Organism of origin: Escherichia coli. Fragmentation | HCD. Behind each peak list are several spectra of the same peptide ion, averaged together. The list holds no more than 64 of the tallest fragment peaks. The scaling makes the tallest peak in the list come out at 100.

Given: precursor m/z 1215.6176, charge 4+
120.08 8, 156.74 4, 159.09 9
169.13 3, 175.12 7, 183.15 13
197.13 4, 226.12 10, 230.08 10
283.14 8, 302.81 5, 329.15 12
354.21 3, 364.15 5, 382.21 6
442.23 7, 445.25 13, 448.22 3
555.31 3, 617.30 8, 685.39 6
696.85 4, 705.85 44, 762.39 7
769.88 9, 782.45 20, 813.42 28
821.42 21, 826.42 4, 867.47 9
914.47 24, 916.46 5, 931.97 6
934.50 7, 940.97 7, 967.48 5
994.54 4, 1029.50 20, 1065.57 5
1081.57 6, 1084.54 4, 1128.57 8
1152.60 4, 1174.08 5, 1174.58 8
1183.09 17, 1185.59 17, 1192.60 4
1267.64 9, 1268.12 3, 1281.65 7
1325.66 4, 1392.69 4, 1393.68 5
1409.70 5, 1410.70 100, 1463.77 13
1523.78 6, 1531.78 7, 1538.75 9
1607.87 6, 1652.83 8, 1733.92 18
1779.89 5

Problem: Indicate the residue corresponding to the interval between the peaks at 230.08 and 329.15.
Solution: Here the gap is 99.07, a match for valine (V) with its residue mass of 99.07.

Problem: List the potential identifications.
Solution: DNVLLARPDASEQELQTALDNAWVSEFLPLLPQGVDTPVGDQAAR (99%)

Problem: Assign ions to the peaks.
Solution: 1410.70 [y14], 705.85 [y14++], 813.42 [y8], 914.47 [y9], 1029.50 [y10], 782.45 [b7], 1733.92 [y17], 1183.09 [b22++], 1185.59 [y12], 445.25 [y4], 329.15 [b3], 230.08 [b2], 226.12 [int. PQ], 769.88 [b14++], 867.47 [y17++], 159.09 [imm W], 1538.75 [b14], 1174.58 [b22-NH3++], 617.30 [y6], 120.08 [imm F], 1128.57 [y11], 283.14 [int. PQG], 175.12 [y1], 762.39 [y15++], 442.23 [b4], 1531.78 [y29-H2O++], 940.97 [b17++], 1281.65 [b12], 382.21 [int. PQGV], 931.97 [b17-H2O++], 1523.78 [y15], 967.48 [b18-H2O++], 1409.70 [b13], 364.15 [int. SEF], 1174.08 [b22-H2O++], 1779.89 [b16], 1393.68 [y14-NH3], 1065.57 [b10], 197.13 [int. PV], 1392.69 [b13-NH3], 994.54 [b9], 826.42 [b15++], 1325.66 [b24++], 696.85 [b13-NH3++], 1152.60 [b11], 169.13 [int. PV-CO], 555.31 [b5]

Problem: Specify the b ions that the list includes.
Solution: b2, b3, b4, b5, b7, b9, b10, b11, b12, b13, b14, b15, b16, b17, b22 and b24.

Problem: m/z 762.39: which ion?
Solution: The identity of the m/z 762.39 peak is y15++: the last 15 residues (LPQGVDTPVGDQAAR), charge 2+.